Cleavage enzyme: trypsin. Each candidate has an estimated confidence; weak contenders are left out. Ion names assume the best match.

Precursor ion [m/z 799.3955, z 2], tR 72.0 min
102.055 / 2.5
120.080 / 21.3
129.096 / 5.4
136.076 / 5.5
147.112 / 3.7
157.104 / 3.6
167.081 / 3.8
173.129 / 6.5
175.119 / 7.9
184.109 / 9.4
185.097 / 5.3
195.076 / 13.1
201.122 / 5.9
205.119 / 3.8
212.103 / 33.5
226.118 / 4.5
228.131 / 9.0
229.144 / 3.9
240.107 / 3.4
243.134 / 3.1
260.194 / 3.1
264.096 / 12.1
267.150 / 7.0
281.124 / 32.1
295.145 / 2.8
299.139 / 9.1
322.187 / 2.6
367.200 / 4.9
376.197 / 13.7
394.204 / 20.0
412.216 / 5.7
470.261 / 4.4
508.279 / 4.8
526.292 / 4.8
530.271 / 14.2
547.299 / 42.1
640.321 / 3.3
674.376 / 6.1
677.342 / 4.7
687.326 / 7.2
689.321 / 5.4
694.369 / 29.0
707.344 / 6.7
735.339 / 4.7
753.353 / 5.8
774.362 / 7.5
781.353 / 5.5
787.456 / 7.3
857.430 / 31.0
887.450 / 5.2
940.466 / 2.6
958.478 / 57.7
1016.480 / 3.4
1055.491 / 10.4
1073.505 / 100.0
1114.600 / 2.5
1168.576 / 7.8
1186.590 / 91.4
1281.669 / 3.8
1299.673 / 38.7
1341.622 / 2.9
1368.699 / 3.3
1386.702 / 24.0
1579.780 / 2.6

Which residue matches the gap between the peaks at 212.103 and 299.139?
The spacing comes out at 87.036. That corresponds to serine (S), residue mass 87.032.

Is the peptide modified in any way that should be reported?
None.

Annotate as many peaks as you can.
120.08 is immonium F, 136.08 is immonium Y, 173.13 is internal SL-CO, 175.12 is y1, 184.11 is a2, 195.08 is b2-NH3, 201.12 is internal SL, 212.10 is b2, 226.12 is internal PQ, 281.12 is b3-H2O, 299.14 is b3, 322.19 is y2, 394.20 is b4-H2O, 412.22 is b4, 508.28 is b5-NH3, 530.27 is y4-NH3, 547.30 is y4, 677.34 is y5-NH3, 694.37 is y5, 857.43 is y6, 940.47 is y7-H2O, 958.48 is y7, 1055.49 is y8-H2O, 1073.51 is y8, 1168.58 is y9-H2O, 1186.59 is y9, 1281.67 is y10-H2O, 1299.67 is y10, 1368.70 is y11-H2O, 1386.70 is y11

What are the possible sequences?
  NPSLLDTYFPQFR (prob. 90%)